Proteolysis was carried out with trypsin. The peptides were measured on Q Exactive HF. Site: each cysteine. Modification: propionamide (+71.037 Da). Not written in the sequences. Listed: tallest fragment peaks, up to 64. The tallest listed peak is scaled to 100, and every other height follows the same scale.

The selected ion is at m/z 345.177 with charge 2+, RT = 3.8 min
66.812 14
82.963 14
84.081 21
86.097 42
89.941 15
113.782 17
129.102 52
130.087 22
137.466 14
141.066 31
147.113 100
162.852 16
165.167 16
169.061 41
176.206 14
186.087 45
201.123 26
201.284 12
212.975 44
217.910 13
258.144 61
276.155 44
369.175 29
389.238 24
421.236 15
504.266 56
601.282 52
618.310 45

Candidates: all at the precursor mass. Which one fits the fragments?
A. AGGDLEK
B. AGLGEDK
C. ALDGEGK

Best fit: A

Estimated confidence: secure
Labelled peaks: Imm-K-NH3 at 84.08, Imm-L/I at 86.10, y1-H2O at 129.10, y1-NH3 at 130.09, y1 at 147.11, b3 at 186.09, y2-H2O at 258.14, y2 at 276.16, y3 at 389.24, y4 at 504.27, y6-NH3 at 601.28, y6 at 618.31